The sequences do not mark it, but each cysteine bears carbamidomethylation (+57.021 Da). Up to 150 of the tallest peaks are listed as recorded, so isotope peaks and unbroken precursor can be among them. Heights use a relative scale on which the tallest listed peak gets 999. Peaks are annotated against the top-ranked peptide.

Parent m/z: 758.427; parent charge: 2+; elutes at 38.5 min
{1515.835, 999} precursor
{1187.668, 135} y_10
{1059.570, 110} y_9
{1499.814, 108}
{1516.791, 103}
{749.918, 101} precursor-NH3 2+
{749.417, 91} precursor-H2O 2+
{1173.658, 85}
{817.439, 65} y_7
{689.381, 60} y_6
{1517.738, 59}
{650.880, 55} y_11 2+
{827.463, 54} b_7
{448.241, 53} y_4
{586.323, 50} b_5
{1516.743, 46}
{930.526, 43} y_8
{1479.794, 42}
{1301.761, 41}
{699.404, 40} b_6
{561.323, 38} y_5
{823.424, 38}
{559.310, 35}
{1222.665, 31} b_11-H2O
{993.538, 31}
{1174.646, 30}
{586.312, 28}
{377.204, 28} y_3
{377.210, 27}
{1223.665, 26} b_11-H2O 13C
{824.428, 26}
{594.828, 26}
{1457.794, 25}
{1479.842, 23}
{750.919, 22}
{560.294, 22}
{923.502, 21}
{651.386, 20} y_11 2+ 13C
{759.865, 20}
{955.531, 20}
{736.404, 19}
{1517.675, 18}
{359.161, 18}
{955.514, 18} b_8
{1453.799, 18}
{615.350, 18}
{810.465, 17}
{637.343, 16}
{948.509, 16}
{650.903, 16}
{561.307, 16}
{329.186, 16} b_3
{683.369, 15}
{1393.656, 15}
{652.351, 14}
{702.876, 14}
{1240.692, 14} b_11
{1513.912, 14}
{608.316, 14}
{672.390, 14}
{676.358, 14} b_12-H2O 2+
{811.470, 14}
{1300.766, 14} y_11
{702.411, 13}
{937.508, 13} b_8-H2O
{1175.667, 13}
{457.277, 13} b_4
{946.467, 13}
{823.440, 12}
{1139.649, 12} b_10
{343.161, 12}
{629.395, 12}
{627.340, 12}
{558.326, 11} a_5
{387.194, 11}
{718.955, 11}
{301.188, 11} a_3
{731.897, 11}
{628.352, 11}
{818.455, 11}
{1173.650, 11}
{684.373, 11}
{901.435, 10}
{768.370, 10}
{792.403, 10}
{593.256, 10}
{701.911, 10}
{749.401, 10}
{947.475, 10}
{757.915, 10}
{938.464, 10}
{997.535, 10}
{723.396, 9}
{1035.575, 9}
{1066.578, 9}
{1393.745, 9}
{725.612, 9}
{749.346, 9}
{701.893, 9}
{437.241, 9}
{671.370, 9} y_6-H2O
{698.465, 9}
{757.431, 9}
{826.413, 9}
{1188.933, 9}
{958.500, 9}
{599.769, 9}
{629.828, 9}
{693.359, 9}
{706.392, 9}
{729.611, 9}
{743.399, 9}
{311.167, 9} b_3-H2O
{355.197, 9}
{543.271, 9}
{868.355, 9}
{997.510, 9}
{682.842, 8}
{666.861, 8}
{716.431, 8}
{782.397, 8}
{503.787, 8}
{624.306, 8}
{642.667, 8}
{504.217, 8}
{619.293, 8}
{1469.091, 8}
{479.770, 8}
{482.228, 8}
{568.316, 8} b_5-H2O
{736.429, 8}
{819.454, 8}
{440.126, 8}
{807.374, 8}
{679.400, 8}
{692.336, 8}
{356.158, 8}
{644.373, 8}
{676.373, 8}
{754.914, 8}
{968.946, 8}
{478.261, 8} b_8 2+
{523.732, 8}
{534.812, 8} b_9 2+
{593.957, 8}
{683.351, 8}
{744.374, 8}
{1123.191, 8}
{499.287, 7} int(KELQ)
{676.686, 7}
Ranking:
1. NTLKELQQLATEK, confident, 99%
Modified residues: none
Molecular formula: C65H114N18O23
Explained intensity: 54%
Cleavages seen: 10 of 12
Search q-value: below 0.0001
Source protein: Uncharacterized protein (D1632_15450, A0A3M7L9R0)
Position in protein: 145-157
Organism: Chryseobacterium nematophagum
Order not fixed by the main ion series: N1-T2, E12-K13

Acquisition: The sample under study is from Chryseobacterium nematophagum. The sample: material: culture supernatant (secreted proteins); time: overnight culture; extract: TCA precipitation. Proteolysis was carried out with trypsin. The mass spectrometer used for acquisition was timsTOF HT.